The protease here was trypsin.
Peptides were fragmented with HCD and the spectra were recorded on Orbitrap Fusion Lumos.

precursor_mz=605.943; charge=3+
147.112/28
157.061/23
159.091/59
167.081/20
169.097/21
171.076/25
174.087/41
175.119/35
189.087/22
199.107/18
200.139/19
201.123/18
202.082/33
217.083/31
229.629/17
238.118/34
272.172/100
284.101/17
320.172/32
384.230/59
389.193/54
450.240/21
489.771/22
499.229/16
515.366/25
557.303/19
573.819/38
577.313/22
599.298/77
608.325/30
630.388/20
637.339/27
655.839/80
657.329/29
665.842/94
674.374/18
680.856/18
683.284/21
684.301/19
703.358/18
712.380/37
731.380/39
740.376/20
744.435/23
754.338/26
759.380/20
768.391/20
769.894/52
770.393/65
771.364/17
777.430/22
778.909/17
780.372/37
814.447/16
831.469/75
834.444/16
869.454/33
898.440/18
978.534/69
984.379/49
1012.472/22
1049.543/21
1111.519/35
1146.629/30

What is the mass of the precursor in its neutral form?
The calculation (m/z − 1.00728) × 3 returns 1814.807 Da.

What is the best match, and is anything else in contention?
{"NSWDS(ph)PAFSNDVIRK": "99%"}

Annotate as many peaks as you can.
665.842 (y(12)-98^2+), 831.469 (y(7)), 978.534 (y(8)), 159.091 (imm. W), 174.087 (a(2)), 573.819 (y(10)^2+), 202.082 (b(2)), 1146.629 (y(10)), 608.325 (y(11)-98^2+), 147.112 (y(1)), 515.366 (y(4)), 744.435 (y(6)), 489.771 (y(8)^2+), 630.388 (y(5)), 200.139 (y(3)-17^2+), 814.447 (y(7)-17)